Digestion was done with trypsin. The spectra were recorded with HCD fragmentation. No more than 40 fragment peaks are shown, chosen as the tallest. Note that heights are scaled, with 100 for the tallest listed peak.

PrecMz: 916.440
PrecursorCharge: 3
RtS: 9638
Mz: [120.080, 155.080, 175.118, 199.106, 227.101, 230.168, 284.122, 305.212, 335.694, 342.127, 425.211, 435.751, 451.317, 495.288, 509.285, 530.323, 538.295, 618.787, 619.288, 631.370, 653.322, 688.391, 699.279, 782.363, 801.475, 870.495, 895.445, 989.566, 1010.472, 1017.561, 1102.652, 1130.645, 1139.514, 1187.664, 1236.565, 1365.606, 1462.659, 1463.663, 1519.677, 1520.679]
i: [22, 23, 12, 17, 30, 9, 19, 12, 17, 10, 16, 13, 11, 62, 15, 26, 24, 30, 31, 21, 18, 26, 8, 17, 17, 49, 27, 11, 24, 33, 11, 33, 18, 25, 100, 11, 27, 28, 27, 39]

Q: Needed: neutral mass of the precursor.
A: The m/z less the proton mass (1.00728), all multiplied by 3, is 2746.298 Da.

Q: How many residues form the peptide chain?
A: 21 amino acid residues.

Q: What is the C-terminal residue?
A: Arginine, R.

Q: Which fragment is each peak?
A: 175.118 y1 | 425.211 y3 | 538.295 y4 | 653.322 y5 | 782.363 y6 | 895.445 y7 | 1010.472 y8 | 1139.514 y9 | 1236.565 y10 | 618.787 y10²⁺ | 1365.606 y11 | 1462.659 y12 | 1519.677 y13 | 530.323 b2 | 631.370 b3 | 688.391 b4 | 801.475 b5 | 870.495 b6-H3PO4 | 1017.561 b7-H3PO4 | 1130.645 b8-H3PO4 | 1187.664 b9-H3PO4 | 155.080 internal GP | 199.106 internal PE-CO | 227.101 internal PE | 284.122 internal GPE | 342.127 internal PED | 699.279 internal PEDLED | 120.080 imm(F) | 305.212 cleaved tag | 619.288 y10²⁺ isotope | 1463.663 y12 isotope | 1520.679 y13 isotope

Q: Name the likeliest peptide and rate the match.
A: [TMTpro]-PQTGLS[Phospho]FLGPEPEDLEDLYSR (99%)

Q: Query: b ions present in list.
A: b2, b3, b4 and b5.

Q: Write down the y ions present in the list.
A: y1, y3, y4, y5, y6, y7, y8, y9, y10, y11, y12 and y13.